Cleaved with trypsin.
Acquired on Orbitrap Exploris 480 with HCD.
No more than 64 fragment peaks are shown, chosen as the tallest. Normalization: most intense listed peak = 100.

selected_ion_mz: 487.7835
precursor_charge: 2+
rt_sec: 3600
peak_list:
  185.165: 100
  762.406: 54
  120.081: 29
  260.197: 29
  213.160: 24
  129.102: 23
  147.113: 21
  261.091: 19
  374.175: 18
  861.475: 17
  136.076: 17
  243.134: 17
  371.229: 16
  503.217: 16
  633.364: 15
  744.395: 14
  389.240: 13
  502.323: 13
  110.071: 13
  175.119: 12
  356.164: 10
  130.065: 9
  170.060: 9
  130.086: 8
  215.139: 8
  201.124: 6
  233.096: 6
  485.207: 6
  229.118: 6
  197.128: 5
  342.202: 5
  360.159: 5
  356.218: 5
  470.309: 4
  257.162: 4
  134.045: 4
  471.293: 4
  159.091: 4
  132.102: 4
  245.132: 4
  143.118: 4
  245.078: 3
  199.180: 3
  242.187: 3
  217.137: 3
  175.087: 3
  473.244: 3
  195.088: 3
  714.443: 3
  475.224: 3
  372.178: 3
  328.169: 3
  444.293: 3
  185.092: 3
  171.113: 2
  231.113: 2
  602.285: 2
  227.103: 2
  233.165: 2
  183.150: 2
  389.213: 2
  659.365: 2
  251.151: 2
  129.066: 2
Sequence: LVEMIELK
Estimated confidence: 99%
Close rivals: none found
Precursor mass error: +0.7 ppm
Neutral mass: 973.552 Da
Order taken from the database: none
Ion assignments:
* 129.102 = y1-H2O
* 130.086 = y1-NH3
* 147.113 = y1
* 185.165 = a2
* 201.124 = int VE-CO
* 213.160 = b2
* 215.139 = int IE-CO
* 217.137 = int MI-CO
* 229.118 = int VE
* 233.096 = int EM-CO
* 242.187 = y2-H2O
* 243.134 = int IE
* 245.132 = int MI
* 260.197 = y2
* 261.091 = int EM
* 342.202 = b3
* 356.164 = int EMI-H2O
* 356.218 = int IEL
* 360.159 = int VEM
* 371.229 = y3-H2O
* 374.175 = int EMI
* 389.240 = y3
* 473.244 = b4
* 502.323 = y4
* 503.217 = int EMIE
* 633.364 = y5
* 744.395 = y6-H2O
* 762.406 = y6
* 861.475 = y7